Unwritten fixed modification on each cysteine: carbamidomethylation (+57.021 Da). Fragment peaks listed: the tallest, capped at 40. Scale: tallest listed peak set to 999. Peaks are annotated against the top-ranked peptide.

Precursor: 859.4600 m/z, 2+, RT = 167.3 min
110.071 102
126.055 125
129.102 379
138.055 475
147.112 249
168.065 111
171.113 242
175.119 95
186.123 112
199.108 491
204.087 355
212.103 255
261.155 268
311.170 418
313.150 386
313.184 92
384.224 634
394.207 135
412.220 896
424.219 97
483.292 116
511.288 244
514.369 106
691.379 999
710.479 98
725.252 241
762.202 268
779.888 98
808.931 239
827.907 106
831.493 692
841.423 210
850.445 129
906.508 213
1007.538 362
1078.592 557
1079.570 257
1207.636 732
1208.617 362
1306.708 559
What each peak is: y1 = 147.112; y2 = 261.155; y3 = 424.219; y6 = 691.379; y8 = 906.508; y9 = 1007.538; y10 = 1078.592; y11 = 1207.636; y12 = 1306.708; y15^2+ = 808.931; b2 = 199.108; b3 = 313.150; b4 = 412.220; b5 = 511.288; y1-18 = 129.102; b4-18 = 394.207; a2 = 171.113; a4 = 384.224; a5 = 483.292; parent-18^2+ = 850.445; PN internal = 212.103; PNV internal = 311.170; NVV internal = 313.184
Shortlist: {"TPNVVEATSKPGLYNK": "99%"}
Formula: C76H124N20O25; Calculated mass: 1716.9046 Da; Error: +0.5 ppm; Matched intensity: 70%; Bonds covered: 12 of 15; Source protein: Dynein axonemal heavy chain 17 (DNAH17, Q9UFH2); Organism: Homo sapiens

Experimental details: Species: Homo sapiens. Experimental condition: material: ejaculated spermatozoa. Proteins were cut into peptides with trypsin. MS2 fragmentation method: HCD.